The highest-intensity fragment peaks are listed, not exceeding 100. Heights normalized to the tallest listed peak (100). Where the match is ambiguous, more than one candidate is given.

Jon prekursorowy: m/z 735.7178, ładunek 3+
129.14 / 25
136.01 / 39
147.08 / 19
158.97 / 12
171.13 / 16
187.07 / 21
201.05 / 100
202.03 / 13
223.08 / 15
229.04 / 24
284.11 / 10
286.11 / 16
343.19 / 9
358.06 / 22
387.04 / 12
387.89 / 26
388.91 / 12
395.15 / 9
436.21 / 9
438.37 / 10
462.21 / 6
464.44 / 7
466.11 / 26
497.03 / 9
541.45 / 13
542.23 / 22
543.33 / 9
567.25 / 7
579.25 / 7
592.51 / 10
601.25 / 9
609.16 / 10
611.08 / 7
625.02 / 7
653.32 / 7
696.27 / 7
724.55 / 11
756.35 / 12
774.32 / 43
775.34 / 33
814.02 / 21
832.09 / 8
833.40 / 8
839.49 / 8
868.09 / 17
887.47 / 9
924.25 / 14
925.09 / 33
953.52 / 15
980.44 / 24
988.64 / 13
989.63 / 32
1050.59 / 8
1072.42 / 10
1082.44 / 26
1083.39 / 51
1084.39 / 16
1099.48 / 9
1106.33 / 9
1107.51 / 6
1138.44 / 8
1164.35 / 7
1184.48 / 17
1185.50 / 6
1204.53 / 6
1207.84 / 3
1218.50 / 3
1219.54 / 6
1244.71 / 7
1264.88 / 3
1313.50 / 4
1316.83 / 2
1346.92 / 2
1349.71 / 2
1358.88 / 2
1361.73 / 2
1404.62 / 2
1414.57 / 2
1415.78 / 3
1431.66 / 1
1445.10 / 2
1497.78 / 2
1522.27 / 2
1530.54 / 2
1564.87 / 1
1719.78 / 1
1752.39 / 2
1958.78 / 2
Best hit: DLEIERPVFGSSTPTNTTIK (secure, 99%)
Molecular formula: C96H157N25O34
Calculated mass: 2204.1325 Da
Bond coverage: 8 of 19
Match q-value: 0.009
Precursor neutral mass: 2204.132 Da
Peak identities: 147.08 -> y1, 462.21 -> y4, 774.32 -> y7, 387.89 -> y7++, 438.37 -> y8++, 1106.33 -> y11, 868.09 -> y16++, 229.04 -> b2, 358.06 -> b3, 1099.48 -> b9, 1431.66 -> b13, 129.14 -> y1-H2O, 343.19 -> y3-H2O, 1082.44 -> b9-NH3, 1138.44 -> b10-H2O, 1313.50 -> b12-NH3, 1414.57 -> b13-NH3, 201.05 -> a2, 980.44 -> y18-NH3++ or y18-H2O++, 1107.51 -> y11 isotope

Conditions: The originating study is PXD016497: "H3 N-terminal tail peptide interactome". Material from Xenopus laevis was analysed. Experimental condition: material: egg extract; extract: biotinylated H3.3 N-terminal tail peptide pull-down, streptavidin beads. Digested with trypsin. MS instrument: Orbitrap Fusion | fragmentation: HCD. Fragment tolerance: 0.5 m/z.